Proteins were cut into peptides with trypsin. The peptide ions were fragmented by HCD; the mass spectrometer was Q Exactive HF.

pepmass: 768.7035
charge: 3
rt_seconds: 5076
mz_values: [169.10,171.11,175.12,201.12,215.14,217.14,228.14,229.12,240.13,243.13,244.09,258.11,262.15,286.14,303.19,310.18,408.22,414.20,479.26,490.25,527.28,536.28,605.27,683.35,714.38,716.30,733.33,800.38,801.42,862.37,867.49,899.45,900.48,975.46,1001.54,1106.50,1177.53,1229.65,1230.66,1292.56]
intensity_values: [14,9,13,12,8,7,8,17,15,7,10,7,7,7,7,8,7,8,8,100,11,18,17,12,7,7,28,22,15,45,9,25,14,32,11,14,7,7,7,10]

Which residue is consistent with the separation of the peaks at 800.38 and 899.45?
A residue mass of 99.07, that of valine (V), matches the observed gap of 99.07.

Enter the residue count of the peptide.
Residues: 21.

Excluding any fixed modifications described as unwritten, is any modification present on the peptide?
Modifications to report: none.

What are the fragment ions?
mz,ion
175.12,y1+ +R
262.15,y2+ +S
490.25,y4+ +PM
605.27,y5+ +D
733.33,y6+ +Q
862.37,y7+ +E
975.46,y8+ +L
1106.50,y9+ +M
1177.53,y10+ +A
1292.56,y11+ +D
171.11,b2+ +VA
286.14,b3+ +D
414.20,b4+ +Q
527.28,b5+ +I
800.38,b8+ +SDA
899.45,b9+ +V
716.30,y6-NH3+
201.12,internal IS
215.14,internal LE-CO
229.12,internal LD
243.13,internal LE
244.09,internal DQ
258.11,internal EQ

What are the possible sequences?
VADQISDAVLDAMLEQDPMSR (near certain)